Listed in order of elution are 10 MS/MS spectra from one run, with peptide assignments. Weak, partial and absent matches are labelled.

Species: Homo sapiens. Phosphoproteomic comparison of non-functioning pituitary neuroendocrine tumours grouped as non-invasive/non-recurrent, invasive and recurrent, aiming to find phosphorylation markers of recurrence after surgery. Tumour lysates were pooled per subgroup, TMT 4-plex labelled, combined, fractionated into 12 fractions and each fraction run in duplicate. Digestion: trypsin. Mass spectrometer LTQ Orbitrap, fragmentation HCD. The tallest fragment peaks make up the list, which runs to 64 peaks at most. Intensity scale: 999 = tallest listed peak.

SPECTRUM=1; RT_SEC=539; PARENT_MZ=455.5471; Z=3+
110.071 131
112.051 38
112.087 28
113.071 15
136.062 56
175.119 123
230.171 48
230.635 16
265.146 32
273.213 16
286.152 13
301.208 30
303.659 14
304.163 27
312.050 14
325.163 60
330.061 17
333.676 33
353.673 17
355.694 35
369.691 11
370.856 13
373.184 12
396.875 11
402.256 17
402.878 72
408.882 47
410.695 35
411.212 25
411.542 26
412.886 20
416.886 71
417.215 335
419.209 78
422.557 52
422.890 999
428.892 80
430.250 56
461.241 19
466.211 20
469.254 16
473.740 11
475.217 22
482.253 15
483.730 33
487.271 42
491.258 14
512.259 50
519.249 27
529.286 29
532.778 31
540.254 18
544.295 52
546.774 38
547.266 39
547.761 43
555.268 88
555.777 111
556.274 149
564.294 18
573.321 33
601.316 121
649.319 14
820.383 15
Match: (tmt)-AEGGGHS(ph)RER
How sure: very strong
Molecular formula: C48[13C]4H87N19[15N]O21P | Share of listed intensity explained: 53% | Observed mass: 1363.619 Da
Assignments: 110.071 is immonium H, 112.087 is immonium R-NH3, 175.119 is y1, 230.171 is whole tag, 230.635 is y3²⁺, 265.146 is y4-H3PO4²⁺, 273.213 is a1, 286.152 is y2-H2O, 301.208 is b1, 304.163 is y2, 333.676 is y5-H3PO4²⁺, 369.691 is b6²⁺, 402.256 is a2, 419.209 is y8-H3PO4²⁺, 422.890 is precursor-H3PO4³⁺, 430.250 is b2, 482.253 is b8-H3PO4²⁺, 483.730 is y9-H3PO4²⁺, 487.271 is b3, 529.286 is y4-H3PO4, 544.295 is b4, 546.774 is b9-H3PO4²⁺, 573.321 is a5, 601.316 is b5

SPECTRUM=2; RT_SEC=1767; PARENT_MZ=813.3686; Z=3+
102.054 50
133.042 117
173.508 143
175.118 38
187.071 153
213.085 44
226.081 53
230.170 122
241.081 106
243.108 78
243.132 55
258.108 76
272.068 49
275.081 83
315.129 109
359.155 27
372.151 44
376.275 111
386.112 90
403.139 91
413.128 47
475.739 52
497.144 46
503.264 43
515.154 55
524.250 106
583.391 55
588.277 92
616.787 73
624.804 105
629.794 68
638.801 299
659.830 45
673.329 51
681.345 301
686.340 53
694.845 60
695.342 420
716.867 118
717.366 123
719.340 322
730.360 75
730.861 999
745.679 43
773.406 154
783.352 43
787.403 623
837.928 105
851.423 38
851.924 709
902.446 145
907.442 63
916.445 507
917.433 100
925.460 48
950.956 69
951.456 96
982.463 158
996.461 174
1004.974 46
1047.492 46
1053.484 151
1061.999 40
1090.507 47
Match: (tmt)-GSETDGRDQTIALEEC(cam)NQEG
How sure: very strong
Molecular formula: C93[13C]4H157N28[15N]O42S | Share of listed intensity explained: 65% | Observed mass: 2437.084 Da
Assignments: 102.054 is immonium E, 133.042 is immonium C(cam), 187.071 is y2-H2O, 230.170 is whole tag, 243.108 is int. NQ, 243.132 is int. LE, 258.108 is int. QE, 275.081 is int. C(cam)N, 315.129 is y3-H2O, 372.151 is int. NQE, 403.139 is int. C(cam)NQ, 503.264 is b3, 524.250 is b8²⁺, 588.277 is b9²⁺, 629.794 is b10-H2O²⁺, 638.801 is b10²⁺, 686.340 is b11-H2O²⁺, 695.342 is b11²⁺, 719.340 is b5, 730.861 is b12²⁺, 787.403 is b13²⁺, 851.924 is b14²⁺, 907.442 is b15-H2O²⁺, 916.445 is b15²⁺, 996.461 is b16²⁺, 1047.492 is b8, 1053.484 is b17²⁺

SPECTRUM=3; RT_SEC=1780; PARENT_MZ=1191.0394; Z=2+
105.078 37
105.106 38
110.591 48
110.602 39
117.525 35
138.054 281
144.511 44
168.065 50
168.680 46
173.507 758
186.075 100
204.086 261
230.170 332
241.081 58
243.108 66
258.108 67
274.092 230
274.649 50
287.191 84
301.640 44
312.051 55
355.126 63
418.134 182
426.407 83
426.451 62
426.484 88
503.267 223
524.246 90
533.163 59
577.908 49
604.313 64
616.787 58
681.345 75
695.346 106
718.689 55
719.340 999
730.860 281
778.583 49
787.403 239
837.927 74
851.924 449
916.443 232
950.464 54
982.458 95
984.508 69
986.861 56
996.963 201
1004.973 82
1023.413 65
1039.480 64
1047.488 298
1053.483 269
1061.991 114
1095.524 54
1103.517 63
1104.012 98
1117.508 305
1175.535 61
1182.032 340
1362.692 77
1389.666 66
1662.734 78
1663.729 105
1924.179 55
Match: (tmt)-GSETDGRDQTIALEEC(cam)NQE
How sure: very strong
Molecular formula: C91[13C]4H154N27[15N]O41S | Share of listed intensity explained: 53% | Observed mass: 2380.064 Da
Assignments: 230.170 is whole tag, 243.108 is int. NQ, 258.108 is y2-H2O, 287.191 is b1, 503.267 is b3, 533.163 is y4-NH3, 604.313 is b4, 695.346 is b11²⁺, 719.340 is b5, 730.860 is b12²⁺, 787.403 is b13²⁺, 851.924 is b14²⁺, 916.443 is b15²⁺, 1047.488 is b8, 1053.483 is b17²⁺, 1117.508 is b18²⁺, 1175.535 is b9, 1182.032 is precursor-H2O²⁺, 1389.666 is b11, 1662.734 is y14, 1663.729 is y14+i

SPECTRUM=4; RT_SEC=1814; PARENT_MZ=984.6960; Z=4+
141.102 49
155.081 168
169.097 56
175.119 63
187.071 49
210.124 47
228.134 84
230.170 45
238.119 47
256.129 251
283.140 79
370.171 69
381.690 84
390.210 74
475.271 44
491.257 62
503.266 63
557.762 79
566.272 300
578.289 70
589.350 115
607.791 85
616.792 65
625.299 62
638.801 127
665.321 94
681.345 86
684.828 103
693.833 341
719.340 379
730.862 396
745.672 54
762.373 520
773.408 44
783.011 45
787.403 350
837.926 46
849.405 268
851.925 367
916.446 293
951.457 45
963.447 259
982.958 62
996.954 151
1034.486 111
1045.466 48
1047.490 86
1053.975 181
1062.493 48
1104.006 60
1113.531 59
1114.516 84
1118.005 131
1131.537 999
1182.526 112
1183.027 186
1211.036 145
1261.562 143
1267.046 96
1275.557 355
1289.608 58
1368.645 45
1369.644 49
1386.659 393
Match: (tmt)-GSETDGRDQTIALEEC(cam)N(deam)QEGEPGTPANSPSSTSQR
How sure: strong
Molecular formula: C153[13C]4H252N47[15N]O68S | Share of listed intensity explained: 89% | Observed mass: 3934.755 Da
Assignments: 141.102 is int. PA-CO, 155.081 is int. PG, 169.097 is int. PA, 175.119 is y1, 187.071 is int. EG, 230.170 is whole tag, 238.119 is int. PGT-H2O, 256.129 is int. PGT, 283.140 is int. PAN, 370.171 is int. PANS, 381.690 is y7²⁺, 390.210 is y3, 475.271 is a3, 491.257 is y4, 503.266 is b3, 557.762 is y11-NH3²⁺, 566.272 is y11²⁺, 578.289 is y5, 607.791 is y12-H2O²⁺, 616.792 is y12²⁺, 638.801 is b10²⁺, 665.321 is y6, 684.828 is y14-H2O²⁺, 693.833 is y14²⁺, 719.340 is b5, 730.862 is b12²⁺, 762.373 is y7, 787.403 is b13²⁺, 849.405 is y8, 851.925 is b14²⁺, 916.446 is b15²⁺, 963.447 is y9, 1034.486 is y10, 1045.466 is b17-NH3²⁺, 1047.490 is b8, 1053.975 is b17²⁺, 1113.531 is y11-H2O, 1114.516 is y11-NH3, 1118.005 is b18²⁺, 1131.537 is y11, 1182.526 is b19²⁺, 1183.027 is b19²⁺+i, 1211.036 is b20²⁺, 1267.046 is b21-NH3²⁺, 1275.557 is b21²⁺, 1289.608 is y13, 1368.645 is y14-H2O, 1369.644 is y14-NH3, 1386.659 is y14

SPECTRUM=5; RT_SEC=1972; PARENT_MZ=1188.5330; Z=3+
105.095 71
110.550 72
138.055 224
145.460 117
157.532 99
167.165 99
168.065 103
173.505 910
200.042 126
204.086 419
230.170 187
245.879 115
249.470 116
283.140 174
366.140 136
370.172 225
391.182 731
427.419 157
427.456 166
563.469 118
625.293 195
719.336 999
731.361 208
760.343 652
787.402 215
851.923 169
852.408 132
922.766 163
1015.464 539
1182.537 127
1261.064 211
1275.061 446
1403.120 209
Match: (tmt)-GSETDGRDQTIALEEC(cam)NQEGEPGTPANSPSST
How sure: weak
Observed mass: 3562.577 Da
Assignments: 230.170 is whole tag, 283.140 is int. PAN, 370.172 is int. PANS, 391.182 is y4, 719.336 is b5, 760.343 is y8, 787.402 is b13²⁺, 851.923 is b14²⁺, 1015.464 is y11, 1182.537 is precursor-H2O³⁺, 1275.061 is b21²⁺

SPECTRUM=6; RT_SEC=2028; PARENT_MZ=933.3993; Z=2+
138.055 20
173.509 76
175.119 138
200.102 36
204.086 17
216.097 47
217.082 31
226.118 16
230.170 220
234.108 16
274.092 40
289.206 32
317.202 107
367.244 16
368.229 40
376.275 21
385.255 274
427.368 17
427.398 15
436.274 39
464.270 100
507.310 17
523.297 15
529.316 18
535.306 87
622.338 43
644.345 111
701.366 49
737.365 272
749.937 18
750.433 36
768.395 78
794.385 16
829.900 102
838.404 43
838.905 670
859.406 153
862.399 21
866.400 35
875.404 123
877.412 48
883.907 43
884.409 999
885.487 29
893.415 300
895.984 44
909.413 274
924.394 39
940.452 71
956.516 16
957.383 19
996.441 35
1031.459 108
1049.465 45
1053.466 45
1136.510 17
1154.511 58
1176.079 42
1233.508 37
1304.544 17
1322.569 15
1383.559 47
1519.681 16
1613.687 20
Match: (tmt)-SFASDGDSGTC(cam)S(ph)PLR
How sure: very strong
Molecular formula: C70[13C]4H118N20[15N]O31PS | Share of listed intensity explained: 58% | Observed mass: 1864.784 Da
Assignments: 175.119 is y1, 230.170 is whole tag, 289.206 is a1, 317.202 is b1, 367.244 is y3-H2O, 368.229 is y3-NH3, 385.255 is y3, 436.274 is a2, 464.270 is b2, 507.310 is a3, 535.306 is b3, 622.338 is b4, 737.365 is b5, 794.385 is b6, 859.406 is y8-H3PO4, 884.409 is precursor-H3PO4²⁺, 909.413 is b7, 924.394 is precursor-H2O²⁺, 957.383 is y8, 996.441 is b8, 1031.459 is y10-H3PO4, 1053.466 is b9, 1136.510 is b10-H2O, 1154.511 is b10, 1233.508 is y12-H3PO4, 1304.544 is y13-H3PO4, 1383.559 is b12-H3PO4

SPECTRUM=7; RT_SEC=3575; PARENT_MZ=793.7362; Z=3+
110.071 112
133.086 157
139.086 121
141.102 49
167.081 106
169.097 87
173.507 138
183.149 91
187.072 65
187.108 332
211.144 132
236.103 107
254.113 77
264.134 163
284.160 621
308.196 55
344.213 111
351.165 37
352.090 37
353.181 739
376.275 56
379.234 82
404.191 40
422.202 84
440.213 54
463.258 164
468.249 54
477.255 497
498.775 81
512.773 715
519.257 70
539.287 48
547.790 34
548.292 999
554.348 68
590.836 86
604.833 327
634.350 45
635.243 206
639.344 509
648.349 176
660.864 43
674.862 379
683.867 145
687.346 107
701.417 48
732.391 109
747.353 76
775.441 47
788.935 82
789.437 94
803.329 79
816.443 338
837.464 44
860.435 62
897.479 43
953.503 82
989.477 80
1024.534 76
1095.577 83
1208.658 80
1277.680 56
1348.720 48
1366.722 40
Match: (tmt)-NPLFDHAALSAPLPAPSS(ph)PPA
How sure: strong
Molecular formula: C103[13C]4H165N25[15N]O33P | Share of listed intensity explained: 79% | Observed mass: 2378.187 Da
Assignments: 110.071 is immonium H, 169.097 is y2-H2O, 183.149 is int. PL-CO, 187.108 is y2, 211.144 is int. PL, 284.160 is y3, 308.196 is int. PLP, 344.213 is b1, 352.090 is int. PSS(ph), 353.181 is y4-H3PO4, 379.234 is int. APLP, 440.213 is y5-H3PO4, 468.249 is b6-H2O²⁺, 477.255 is b6²⁺, 512.773 is b7²⁺, 539.287 is b8-H2O²⁺, 548.292 is b8²⁺, 554.348 is b3, 604.833 is b9²⁺, 635.243 is y6, 639.344 is b10-H2O²⁺, 648.349 is b10²⁺, 674.862 is b11-H2O²⁺, 683.867 is b11²⁺, 701.417 is b4, 732.391 is b12²⁺, 788.935 is b13²⁺, 789.437 is b13²⁺+i, 803.329 is y8, 816.443 is b5, 837.464 is b14²⁺, 953.503 is b6, 1024.534 is b7, 1095.577 is b8, 1208.658 is b9, 1277.680 is b10-H2O, 1348.720 is b11-H2O, 1366.722 is b11

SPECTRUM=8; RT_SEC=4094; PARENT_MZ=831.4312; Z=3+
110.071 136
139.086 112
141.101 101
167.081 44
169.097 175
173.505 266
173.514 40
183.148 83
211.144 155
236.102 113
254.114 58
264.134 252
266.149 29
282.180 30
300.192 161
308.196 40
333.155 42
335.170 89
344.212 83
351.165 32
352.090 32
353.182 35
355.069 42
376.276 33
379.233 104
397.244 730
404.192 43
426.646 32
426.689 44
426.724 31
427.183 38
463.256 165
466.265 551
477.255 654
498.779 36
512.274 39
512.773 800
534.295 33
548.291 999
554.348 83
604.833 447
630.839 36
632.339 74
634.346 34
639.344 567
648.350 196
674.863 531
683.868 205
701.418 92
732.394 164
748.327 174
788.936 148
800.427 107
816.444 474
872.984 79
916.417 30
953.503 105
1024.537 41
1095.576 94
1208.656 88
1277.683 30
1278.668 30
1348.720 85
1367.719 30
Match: (tmt)-NPLFDHAALSAPLPAPSS(ph)PPAL
How sure: strong
Molecular formula: C109[13C]4H176N26[15N]O34P | Share of listed intensity explained: 82% | Observed mass: 2491.272 Da
Assignments: 110.071 is immonium H, 141.101 is int. AP-CO, 169.097 is int. AP, 183.148 is int. PL-CO, 211.144 is int. PL, 266.149 is int. PAP, 282.180 is y3-H2O, 300.192 is y3, 308.196 is int. PLP, 344.212 is b1, 352.090 is int. PSS(ph), 353.182 is int. PAPS, 379.233 is y4-H2O, 397.244 is y4, 466.265 is y5-H3PO4, 477.255 is b6²⁺, 512.773 is b7²⁺, 548.291 is b8²⁺, 554.348 is b3, 604.833 is b9²⁺, 639.344 is b10-H2O²⁺, 648.350 is b10²⁺, 674.863 is b11-H2O²⁺, 683.868 is b11²⁺, 701.418 is b4, 732.394 is b12²⁺, 748.327 is y7, 788.936 is b13²⁺, 816.444 is b5, 872.984 is b15²⁺, 916.417 is y9, 953.503 is b6, 1024.537 is b7, 1095.576 is b8, 1208.656 is b9, 1277.683 is b10-H2O, 1278.668 is b10-NH3, 1348.720 is b11-H2O

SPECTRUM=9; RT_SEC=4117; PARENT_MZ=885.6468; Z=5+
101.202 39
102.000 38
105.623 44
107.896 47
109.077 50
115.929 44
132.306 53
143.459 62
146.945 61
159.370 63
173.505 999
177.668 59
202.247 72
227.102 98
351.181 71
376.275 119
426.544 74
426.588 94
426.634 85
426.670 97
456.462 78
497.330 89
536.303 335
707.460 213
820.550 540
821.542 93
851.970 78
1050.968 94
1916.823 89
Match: (tmt)-APVPLLPPLPPPPPEPESSEDPTS(ph)PPEPQDLSSSVC(cam)K(tmt) via the M+1 peak
How sure: very weak
Other possibilities: (tmt)-APVPLLPPLPPPPPEPESSEDPTSPPEPQDLSSS(ph)VC(cam)K(tmt) via the M+1 peak (very weak); (tmt)-APVPLLPPLPPPPPEPESSEDPTSPPEPQDLSS(ph)SVC(cam)K(tmt) via the M+1 peak (very weak); (tmt)-APVPLLPPLPPPPPEPESSEDPTSPPEPQDLS(ph)SSVC(cam)K(tmt) via the M+1 peak (very weak)
Observed mass: 4423.198 Da (M+1 peak)
Assignments for the first candidate: 376.275 is y1, 497.330 is b3, 536.303 is y2, 707.460 is b5, 820.550 is b6

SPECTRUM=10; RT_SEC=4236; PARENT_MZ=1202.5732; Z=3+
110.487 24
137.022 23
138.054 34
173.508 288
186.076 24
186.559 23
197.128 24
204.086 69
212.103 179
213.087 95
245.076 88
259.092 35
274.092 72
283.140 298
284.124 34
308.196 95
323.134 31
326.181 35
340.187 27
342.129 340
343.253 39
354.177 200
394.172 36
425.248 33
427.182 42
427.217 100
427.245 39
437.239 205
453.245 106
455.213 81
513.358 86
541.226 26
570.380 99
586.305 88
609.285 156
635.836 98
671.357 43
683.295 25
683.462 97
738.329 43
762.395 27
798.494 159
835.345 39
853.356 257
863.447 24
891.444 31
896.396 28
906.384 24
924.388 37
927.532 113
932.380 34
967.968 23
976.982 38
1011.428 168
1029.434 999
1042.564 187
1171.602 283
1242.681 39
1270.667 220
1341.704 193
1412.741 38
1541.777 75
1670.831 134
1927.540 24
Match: (tmt)-LGLGIDEDEVAAEEPNAAVPDEIPPLEGDEDAS
How sure: very strong
Molecular formula: C151[13C]4H242N35[15N]O62 | Share of listed intensity explained: 74% | Observed mass: 3604.698 Da
Assignments: 197.128 is int. VP, 212.103 is int. PN, 213.087 is int. PD, 245.076 is int. DE, 259.092 is int. EE, 283.140 is int. PNA, 308.196 is int. IPP, 340.187 is int. EIP, 342.129 is int. PDE, 343.253 is b1, 354.177 is int. PNAA, 427.182 is int. AEEP, 437.239 is int. EIPP, 453.245 is int. PNAAV, 455.213 is int. PDEI, 513.358 is b3, 570.380 is b4, 609.285 is int. PPLEGD, 683.462 is b5, 798.494 is b6, 927.532 is b7, 932.380 is y9, 1011.428 is y10-H2O, 1029.434 is y10, 1042.564 is b8, 1171.602 is b9, 1242.681 is a10, 1270.667 is b10, 1341.704 is b11, 1412.741 is b12, 1541.777 is b13, 1670.831 is b14